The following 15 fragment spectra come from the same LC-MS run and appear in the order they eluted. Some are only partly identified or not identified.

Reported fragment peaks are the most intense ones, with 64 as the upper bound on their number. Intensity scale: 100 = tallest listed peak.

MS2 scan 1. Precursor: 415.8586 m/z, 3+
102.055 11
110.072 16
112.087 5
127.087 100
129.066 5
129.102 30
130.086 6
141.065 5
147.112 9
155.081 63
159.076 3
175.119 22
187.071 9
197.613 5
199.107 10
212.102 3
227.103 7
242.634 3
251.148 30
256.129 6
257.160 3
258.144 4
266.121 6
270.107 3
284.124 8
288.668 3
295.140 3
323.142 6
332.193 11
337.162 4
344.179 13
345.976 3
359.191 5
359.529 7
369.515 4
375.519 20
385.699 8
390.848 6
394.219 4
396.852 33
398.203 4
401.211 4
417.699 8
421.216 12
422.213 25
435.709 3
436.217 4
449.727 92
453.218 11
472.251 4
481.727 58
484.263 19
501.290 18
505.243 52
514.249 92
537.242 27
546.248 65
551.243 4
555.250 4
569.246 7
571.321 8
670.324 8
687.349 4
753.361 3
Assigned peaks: 102.06 = E immonium | 112.09 = R-NH3 immonium | 127.09 = a2 | 129.07 = int GA | 155.08 = b2 | 159.08 = int EG-CO | 175.12 = y1 | 187.07 = int EG | 199.11 = int PE-CO | 227.10 = int PE | 242.63 = y4-NH3++ | 251.15 = y4++ | 256.13 = a3 | 284.12 = b3 | 344.18 = y6++ | 385.70 = y7-CH4SO++ | 396.85 = y11+++ | 417.70 = y7++ | 421.22 = y8-CH4SO++ | 449.73 = y9-CH4SO++ | 453.22 = y8++ | 481.73 = y9++ | 484.26 = y4-NH3 | 501.29 = y4 | 514.25 = y10-CH4SO++ | 537.24 = y10-H2O++ | 546.25 = y10++ | 670.32 = y6-NH3 | 687.35 = y6
Likeliest peptide: GPEGAM(ox)GEP(ox)GRR
Posterior probability: 70%
Competing matches: none in contention

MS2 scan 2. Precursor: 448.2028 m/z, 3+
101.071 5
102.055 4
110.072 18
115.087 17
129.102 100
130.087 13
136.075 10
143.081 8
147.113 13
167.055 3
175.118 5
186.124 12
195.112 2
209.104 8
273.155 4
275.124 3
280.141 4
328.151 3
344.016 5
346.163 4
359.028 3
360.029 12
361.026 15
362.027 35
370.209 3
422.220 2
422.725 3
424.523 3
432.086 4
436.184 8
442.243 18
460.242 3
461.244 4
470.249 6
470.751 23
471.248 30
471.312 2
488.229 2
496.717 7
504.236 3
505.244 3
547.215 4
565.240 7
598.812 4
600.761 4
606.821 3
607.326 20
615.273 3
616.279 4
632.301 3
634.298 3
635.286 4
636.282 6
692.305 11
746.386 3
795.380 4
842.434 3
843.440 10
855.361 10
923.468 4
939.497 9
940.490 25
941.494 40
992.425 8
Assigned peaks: 101.07 = Q immonium | 110.07 = H immonium | 115.09 = a2 | 129.10 = y1-H2O | 130.09 = y1-NH3 | 136.08 = Y immonium | 143.08 = b2 | 147.11 = y1 | 186.12 = a3 | 280.14 = int AAH | 346.16 = int AHH | 424.52 = y11+++ | 436.18 = y3 | 460.24 = a5 | 488.23 = b5 | 496.72 = y8++ | 547.22 = y4-NH3 | 565.24 = y9++ | 600.76 = y10++ | 635.29 = y5 | 636.28 = y11++ | 692.31 = y6 | 855.36 = y7 | 992.43 = y8
Likeliest peptide: AAAHHYGAQC(pam)DK
Posterior probability: 75%
Competing matches: none in contention

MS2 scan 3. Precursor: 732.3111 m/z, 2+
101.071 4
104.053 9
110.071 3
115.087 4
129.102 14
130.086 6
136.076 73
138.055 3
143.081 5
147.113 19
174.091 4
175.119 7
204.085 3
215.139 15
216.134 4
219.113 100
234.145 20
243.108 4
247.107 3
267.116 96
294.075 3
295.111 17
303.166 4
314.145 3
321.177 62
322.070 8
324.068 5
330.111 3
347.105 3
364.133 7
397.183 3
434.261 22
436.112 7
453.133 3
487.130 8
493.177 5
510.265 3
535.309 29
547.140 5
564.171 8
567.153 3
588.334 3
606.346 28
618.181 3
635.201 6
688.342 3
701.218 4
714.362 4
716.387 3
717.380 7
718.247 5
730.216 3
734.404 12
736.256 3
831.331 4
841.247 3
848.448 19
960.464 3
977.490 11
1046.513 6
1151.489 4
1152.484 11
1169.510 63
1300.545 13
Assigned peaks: no ion series assigned
Likeliest peptide: none found

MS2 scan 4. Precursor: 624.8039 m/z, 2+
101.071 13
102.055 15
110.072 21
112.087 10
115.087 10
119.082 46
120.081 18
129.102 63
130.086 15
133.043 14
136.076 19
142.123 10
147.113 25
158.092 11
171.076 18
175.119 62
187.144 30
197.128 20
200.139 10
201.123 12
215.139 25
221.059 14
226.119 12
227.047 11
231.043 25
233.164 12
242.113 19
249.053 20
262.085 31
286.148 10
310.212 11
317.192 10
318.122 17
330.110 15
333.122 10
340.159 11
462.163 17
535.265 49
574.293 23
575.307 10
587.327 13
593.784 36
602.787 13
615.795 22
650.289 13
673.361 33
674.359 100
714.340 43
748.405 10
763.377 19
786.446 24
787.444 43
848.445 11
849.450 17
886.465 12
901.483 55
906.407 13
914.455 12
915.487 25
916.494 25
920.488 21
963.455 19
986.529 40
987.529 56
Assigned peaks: 102.06 = a1 | 112.09 = R-NH3 immonium | 133.04 = C(cam) immonium | 158.09 = y1-NH3 | 175.12 = y1 | 286.15 = b2 | 318.12 = y2-NH3 | 340.16 = b3-NH3 | 535.27 = y4 | 615.80 = parent-H2O++ | 650.29 = y5 | 714.34 = b6 | 763.38 = y6 | 886.47 = a8 | 914.46 = b8 | 963.46 = y8
Likeliest peptide: (fo)-TRAELDTVC(cam)R
Posterior probability: 80%
Competing matches: none in contention

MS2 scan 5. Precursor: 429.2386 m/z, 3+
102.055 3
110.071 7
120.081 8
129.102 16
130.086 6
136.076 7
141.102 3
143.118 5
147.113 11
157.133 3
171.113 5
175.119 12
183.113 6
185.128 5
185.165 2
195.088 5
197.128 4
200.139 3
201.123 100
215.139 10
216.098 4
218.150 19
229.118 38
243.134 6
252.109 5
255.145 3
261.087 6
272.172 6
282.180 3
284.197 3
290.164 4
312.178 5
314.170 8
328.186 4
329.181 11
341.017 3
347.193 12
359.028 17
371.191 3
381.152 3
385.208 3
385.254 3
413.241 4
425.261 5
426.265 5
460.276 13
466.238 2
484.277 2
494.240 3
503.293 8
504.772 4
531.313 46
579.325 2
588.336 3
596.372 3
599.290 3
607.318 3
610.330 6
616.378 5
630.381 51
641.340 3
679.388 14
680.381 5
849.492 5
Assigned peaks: 102.06 = E immonium | 110.07 = H immonium | 175.12 = y1 | 215.14 = a2 | 243.13 = b2 | 255.15 = y2-NH3 | 272.17 = y2 | 385.25 = y3 | 466.24 = a5 | 494.24 = b5 | 579.33 = a6 | 607.32 = b6 | 679.39 = y6 | 849.49 = y8
Likeliest peptide: LEGHGLPT(-h2o)NLPR
Posterior probability: 40%
Competing matches: none in contention

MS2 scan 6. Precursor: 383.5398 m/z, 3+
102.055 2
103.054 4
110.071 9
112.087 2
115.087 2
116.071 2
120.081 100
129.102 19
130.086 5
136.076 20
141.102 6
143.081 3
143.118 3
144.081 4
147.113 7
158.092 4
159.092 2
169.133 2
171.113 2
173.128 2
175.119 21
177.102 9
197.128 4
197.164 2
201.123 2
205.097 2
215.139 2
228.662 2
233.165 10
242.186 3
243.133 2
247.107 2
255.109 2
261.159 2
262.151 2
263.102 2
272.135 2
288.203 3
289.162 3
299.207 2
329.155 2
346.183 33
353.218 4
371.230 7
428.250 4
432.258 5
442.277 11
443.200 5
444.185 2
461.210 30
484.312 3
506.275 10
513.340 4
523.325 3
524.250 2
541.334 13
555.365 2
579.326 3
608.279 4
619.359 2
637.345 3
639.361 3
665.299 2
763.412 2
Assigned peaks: 102.06 = E immonium | 112.09 = R-NH3 immonium | 120.08 = F immonium | 143.12 = int IG-CO | 158.09 = y1-NH3 | 171.11 = int IG | 175.12 = y1 | 177.10 = int GF-CO | 205.10 = int GF | 215.14 = int LE-CO | 242.19 = b2 | 243.13 = int LE | 263.10 = int FN(deam) | 272.14 = y2-NH3 | 289.16 = y2 | 329.16 = y3-NH3 | 346.18 = y3 | 353.22 = b3-H2O | 371.23 = b3 | 443.20 = y4-H2O | 444.19 = y4-NH3 | 461.21 = y4 | 484.31 = b4 | 513.34 = a5 | 523.33 = b5-H2O | 541.33 = b5 | 608.28 = y5 | 665.30 = y6
Likeliest peptide: KLEIGFN(deam)GNR
Posterior probability: 99%
Competing matches: none in contention

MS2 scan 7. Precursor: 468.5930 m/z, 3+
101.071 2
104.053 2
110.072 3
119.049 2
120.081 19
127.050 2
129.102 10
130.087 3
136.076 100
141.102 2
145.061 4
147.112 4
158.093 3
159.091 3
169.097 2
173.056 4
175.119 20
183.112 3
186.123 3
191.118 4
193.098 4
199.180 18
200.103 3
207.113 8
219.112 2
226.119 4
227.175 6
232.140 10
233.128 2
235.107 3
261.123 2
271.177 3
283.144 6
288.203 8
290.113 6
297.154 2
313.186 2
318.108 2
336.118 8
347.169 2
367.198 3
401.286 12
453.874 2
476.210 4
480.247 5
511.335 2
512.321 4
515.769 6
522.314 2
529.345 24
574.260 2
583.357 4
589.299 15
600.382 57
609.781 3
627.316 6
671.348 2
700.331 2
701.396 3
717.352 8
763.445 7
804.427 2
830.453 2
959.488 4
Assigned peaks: 101.07 = Q immonium | 120.08 = F immonium | 158.09 = y1-NH3 | 175.12 = y1 | 199.18 = a2 | 227.18 = b2 | 232.14 = y2 | 347.17 = y3 | 476.21 = y4 | 480.25 = y8++ | 515.77 = y9++ | 589.30 = y5 | 700.33 = y6-NH3 | 717.35 = y6 | 959.49 = y8
Likeliest peptide: LIFAGK(cam)QLEDGR
Posterior probability: 75%
Competing matches: none in contention

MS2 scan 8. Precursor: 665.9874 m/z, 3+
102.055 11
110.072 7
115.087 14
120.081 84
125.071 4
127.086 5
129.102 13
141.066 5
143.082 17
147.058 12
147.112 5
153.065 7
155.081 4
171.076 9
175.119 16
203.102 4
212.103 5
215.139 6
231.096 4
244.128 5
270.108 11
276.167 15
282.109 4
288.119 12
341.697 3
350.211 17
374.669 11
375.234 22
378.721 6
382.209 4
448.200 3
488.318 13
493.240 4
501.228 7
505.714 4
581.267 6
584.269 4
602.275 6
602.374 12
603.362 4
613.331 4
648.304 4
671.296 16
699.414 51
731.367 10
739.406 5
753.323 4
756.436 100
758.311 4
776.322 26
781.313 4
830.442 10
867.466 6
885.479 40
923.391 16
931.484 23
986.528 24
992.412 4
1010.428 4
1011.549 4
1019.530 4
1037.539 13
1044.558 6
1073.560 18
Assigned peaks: 102.06 = E immonium | 115.09 = a2 | 120.08 = F immonium | 125.07 = b2-H2O | 127.09 = int GP-CO | 143.08 = b2 | 155.08 = int GP | 175.12 = y1 | 203.10 = int TE-CO | 212.10 = int PN | 231.10 = int TE | 244.13 = int DK | 270.11 = int TEG-H2O | 276.17 = y2 | 288.12 = int TEG | 341.70 = y6-NH3++ | 350.21 = y6++ | 375.23 = y3 | 378.72 = y7++ | 382.21 = int GPNL | 488.32 = y4 | 501.23 = b5 | 505.71 = b9++ | 584.27 = b6-H2O | 602.28 = b6 | 699.41 = y6 | 739.41 = y7-NH3 | 756.44 = y7 | 758.31 = b7-H2O | 776.32 = b7 | 867.47 = y8-H2O | 885.48 = y8 | 923.39 = b8 | 986.53 = y9 | 992.41 = b9-H2O | 1010.43 = b9 | 1073.56 = y10
Likeliest peptide: AADKDTC(pam)FSTEGPNLVTR
Posterior probability: 90%
Competing matches: none in contention

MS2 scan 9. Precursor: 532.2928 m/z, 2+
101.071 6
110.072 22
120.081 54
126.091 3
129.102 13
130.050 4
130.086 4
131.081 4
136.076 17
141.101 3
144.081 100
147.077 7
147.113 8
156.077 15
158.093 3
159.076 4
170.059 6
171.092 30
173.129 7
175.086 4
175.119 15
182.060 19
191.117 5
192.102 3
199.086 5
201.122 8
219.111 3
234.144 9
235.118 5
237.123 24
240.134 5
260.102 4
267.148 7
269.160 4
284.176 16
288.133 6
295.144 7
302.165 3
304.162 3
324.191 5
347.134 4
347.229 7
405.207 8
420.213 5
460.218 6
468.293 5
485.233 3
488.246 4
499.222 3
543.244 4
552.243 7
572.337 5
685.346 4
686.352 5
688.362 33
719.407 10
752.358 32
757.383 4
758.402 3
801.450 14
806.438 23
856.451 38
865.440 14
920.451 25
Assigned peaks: 129.10 = y1-H2O | 130.09 = y1-NH3 | 147.11 = y1 | 234.14 = y2 | 240.13 = b3-H2O | 347.23 = y3 | 719.41 = y6 | 806.44 = y7
Likeliest peptide: GSLSGW(ox)ILSK
Posterior probability: 40%
Competing matches: none in contention

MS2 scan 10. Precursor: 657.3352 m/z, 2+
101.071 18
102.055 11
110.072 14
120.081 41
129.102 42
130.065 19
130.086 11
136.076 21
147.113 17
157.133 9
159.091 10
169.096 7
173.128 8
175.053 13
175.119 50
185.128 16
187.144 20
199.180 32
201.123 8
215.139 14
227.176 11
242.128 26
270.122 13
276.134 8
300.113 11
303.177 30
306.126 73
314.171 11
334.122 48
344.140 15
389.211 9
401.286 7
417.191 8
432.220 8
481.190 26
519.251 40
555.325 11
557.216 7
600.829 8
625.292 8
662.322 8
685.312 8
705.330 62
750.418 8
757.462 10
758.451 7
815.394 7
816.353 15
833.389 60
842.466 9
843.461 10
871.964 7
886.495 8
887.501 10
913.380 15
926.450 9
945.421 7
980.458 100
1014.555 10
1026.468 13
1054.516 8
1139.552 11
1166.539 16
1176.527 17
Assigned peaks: 101.07 = Q immonium | 102.06 = E immonium | 175.12 = y1 | 300.11 = b2 | 401.29 = y3 | 557.22 = b4 | 757.46 = y6 | 886.50 = y7 | 913.38 = b7 | 1014.56 = y8 | 1026.47 = b8 | 1139.55 = b9
Likeliest peptide: C(pyrocam)RQEVQELLR
Posterior probability: 40%
Competing matches: none in contention

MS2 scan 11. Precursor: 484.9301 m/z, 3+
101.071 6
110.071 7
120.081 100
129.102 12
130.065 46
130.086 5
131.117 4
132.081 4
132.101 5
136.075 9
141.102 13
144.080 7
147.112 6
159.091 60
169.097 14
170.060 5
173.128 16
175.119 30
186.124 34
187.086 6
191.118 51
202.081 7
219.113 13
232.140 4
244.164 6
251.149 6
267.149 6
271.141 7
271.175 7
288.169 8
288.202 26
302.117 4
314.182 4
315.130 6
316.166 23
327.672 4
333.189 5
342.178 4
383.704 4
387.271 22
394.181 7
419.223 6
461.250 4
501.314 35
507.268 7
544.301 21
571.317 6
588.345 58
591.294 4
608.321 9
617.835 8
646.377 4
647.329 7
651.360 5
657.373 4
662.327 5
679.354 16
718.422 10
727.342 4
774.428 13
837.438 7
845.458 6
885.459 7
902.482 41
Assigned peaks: 120.08 = F immonium | 159.09 = W immonium | 175.12 = y1 | 191.12 = a2 | 202.08 = int SN | 219.11 = b2 | 267.15 = b4-H2O++ | 271.18 = y2-NH3 | 288.20 = y2 | 314.18 = int K(cam)GA | 333.19 = int FK(cam) | 387.27 = y3 | 461.25 = y11+++ | 501.31 = y4 | 544.30 = y9++ | 571.32 = y5-NH3 | 588.35 = y5 | 591.29 = b5-NH3 | 608.32 = b5 | 617.84 = y10++ | 651.36 = a6 | 662.33 = b6-NH3 | 679.35 = b6 | 774.43 = y6 | 845.46 = y7 | 885.46 = y8-NH3 | 902.48 = y8
Likeliest peptide: AFFK(cam)GAWSNVLR
Posterior probability: 90%
Competing matches: none in contention

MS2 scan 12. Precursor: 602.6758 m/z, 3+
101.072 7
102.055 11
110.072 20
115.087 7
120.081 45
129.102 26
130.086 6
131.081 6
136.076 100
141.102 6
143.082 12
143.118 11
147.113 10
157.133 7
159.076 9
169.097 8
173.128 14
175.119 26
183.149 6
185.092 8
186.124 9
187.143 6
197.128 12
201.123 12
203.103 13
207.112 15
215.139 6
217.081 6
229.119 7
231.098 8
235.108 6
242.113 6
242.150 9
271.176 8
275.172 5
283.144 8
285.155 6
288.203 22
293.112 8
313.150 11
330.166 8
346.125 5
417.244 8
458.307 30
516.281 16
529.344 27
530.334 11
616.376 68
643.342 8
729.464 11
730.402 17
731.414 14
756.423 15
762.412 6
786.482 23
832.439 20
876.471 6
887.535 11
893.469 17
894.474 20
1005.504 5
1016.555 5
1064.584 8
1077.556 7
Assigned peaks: 102.06 = E immonium | 131.08 = int TG-CO | 136.08 = Y immonium | 159.08 = int TG | 173.13 = int LS-CO | 175.12 = y1 | 201.12 = int LS | 203.10 = a2 | 231.10 = b2 | 242.15 = int AGL | 271.18 = y2-NH3 | 288.20 = y2 | 458.31 = y4 | 529.34 = y5 | 616.38 = y6 | 643.34 = b6 | 729.46 = y7 | 756.42 = b7 | 786.48 = y8 | 887.54 = y9 | 1077.56 = b10
Likeliest peptide: TEGLK(cam)GIYTGLSAGLLR
Posterior probability: 45%
Competing matches: (cam)-TEGLKGIYTGLSAGLLR (prob. 25%)
Too few site-determining ions to place the modification firmly.

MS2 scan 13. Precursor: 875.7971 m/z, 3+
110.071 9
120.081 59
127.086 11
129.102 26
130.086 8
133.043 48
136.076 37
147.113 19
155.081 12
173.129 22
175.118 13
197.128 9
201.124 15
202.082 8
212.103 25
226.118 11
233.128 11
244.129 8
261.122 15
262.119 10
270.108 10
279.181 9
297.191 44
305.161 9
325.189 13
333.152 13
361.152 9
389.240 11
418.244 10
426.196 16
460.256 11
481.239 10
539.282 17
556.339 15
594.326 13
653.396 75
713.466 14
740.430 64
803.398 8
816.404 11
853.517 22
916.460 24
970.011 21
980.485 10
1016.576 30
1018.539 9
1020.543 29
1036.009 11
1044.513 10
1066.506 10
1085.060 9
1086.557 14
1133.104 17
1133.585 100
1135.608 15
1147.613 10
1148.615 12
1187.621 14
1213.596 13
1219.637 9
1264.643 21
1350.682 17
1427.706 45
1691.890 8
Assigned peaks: 120.08 = F immonium | 129.10 = y1-H2O | 130.09 = y1-NH3 | 136.08 = Y immonium | 147.11 = y1 | 262.12 = int GFG | 556.34 = y5 | 653.40 = y6 | 740.43 = y7 | 853.52 = y8 | 1016.58 = y9 | 1147.61 = y10 | 1148.62 = y10 13C | 1219.64 = y22-NH3++
Likeliest peptide: IGFGAFVDKPVSPYMYISPPQAIK
Posterior probability: 90%
Competing matches: none in contention

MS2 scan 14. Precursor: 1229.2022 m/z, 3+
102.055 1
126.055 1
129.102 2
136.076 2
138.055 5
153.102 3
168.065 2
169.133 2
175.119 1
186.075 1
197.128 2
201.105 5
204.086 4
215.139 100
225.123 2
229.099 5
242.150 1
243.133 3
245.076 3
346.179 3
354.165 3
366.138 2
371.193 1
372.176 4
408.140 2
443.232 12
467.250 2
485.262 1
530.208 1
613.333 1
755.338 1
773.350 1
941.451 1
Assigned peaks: 102.06 = a1 | 136.08 = Y immonium | 197.13 = y2-H2O | 201.11 = int PM-CO | 215.14 = y2 | 225.12 = b2-H2O | 229.10 = int PM | 242.15 = int LQ | 243.13 = b2 | 245.08 = int DE | 346.18 = y3 | 354.17 = b3-H2O | 371.19 = int ELQ | 372.18 = b3 | 408.14 = int DEY | 443.23 = y4 | 467.25 = b4-H2O | 485.26 = b4 | 755.34 = b6-H2O | 773.35 = b6
Likeliest peptide: ELELQC(cam)LDGDDAKVTFDEEN(deam)GLDEYDEVPMPV
Posterior probability: 60%
Competing matches: none in contention

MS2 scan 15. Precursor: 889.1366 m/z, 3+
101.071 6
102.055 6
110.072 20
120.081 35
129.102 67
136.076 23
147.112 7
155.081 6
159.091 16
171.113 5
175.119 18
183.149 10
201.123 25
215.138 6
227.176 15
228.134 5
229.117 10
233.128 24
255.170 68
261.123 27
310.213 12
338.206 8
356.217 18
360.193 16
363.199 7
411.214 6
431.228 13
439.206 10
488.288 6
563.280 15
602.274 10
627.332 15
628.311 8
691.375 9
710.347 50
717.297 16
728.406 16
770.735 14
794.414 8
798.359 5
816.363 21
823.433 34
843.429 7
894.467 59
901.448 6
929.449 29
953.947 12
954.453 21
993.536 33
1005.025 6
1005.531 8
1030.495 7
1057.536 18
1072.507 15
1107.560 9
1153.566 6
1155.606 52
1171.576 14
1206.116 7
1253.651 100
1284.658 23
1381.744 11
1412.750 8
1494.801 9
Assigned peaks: 102.06 = E immonium | 110.07 = H immonium | 120.08 = F immonium | 136.08 = Y immonium | 155.08 = int PG | 171.11 = int VA | 175.12 = y1 | 215.14 = int LT | 227.18 = a2 | 233.13 = int PY-CO | 255.17 = b2 | 261.12 = int PY | 338.21 = b3-H2O | 356.22 = b3 | 360.19 = int PYV | 363.20 = y3 | 431.23 = int PYVA | 439.21 = int PGFH | 488.29 = int KPYV | 563.28 = y5 | 602.27 = int PGFHY | 627.33 = y11++ | 691.38 = y12++ | 710.35 = y6 | 717.30 = int PGFHYD | 770.74 = y20+++ | 794.41 = b7 | 823.43 = y7 | 894.47 = y8 | 993.54 = y9 | 1005.03 = y17++ | 1005.53 = y17++ 13C | 1072.51 = b9 | 1153.57 = b10-H2O | 1155.61 = y20++ | 1171.58 = b10 | 1206.12 = y21++ | 1253.65 = y11 | 1284.66 = b11 | 1381.74 = y12 | 1412.75 = b12
Likeliest peptide: (fo)-LLTPGFHYDVLKPYVAIFAESTR
Posterior probability: 65%
Competing matches: none in contention

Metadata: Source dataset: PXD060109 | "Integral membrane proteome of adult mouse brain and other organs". Organism of origin: Mus musculus. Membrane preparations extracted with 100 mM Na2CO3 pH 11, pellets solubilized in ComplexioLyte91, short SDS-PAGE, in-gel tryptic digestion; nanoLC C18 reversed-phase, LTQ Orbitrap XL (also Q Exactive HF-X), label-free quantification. Digestion: trypsin.